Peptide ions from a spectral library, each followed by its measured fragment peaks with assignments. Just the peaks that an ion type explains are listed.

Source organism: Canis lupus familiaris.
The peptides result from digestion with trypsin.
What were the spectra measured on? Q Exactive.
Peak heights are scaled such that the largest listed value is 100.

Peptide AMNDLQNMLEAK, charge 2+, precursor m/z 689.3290
101.071 8 Imm-Q
102.055 6 Imm-E
104.053 22 Imm-M
129.102 46 y1-18
130.086 23 y1-17
147.113 28 y1
175.090 100 a2
201.123 10 y2-17
202.082 10 int. ND-28
203.085 38 b2
215.138 6 int. LE-28
218.150 48 y2
229.118 6 int. DL
230.077 34 int. ND
242.150 10 int. LQ
243.108 9 int. QN
243.134 7 int. LE
246.090 21 int. MN
317.128 8 b3
329.181 38 y3-18
343.160 19 int. NDL
347.191 22 y3
359.174 9 int. NML
361.116 16 int. MND
374.149 8 int. QNM
432.153 14 b4
460.276 28 y4
487.232 8 int. LQNM
488.217 6 int. NMLE
591.317 16 y5
705.357 32 y6
815.403 7 y7-18
816.393 27 y7-17
833.416 31 y7
946.505 20 y8
1061.518 17 y9
1158.533 6 y10-17
1175.574 21 y10
How sure: 99%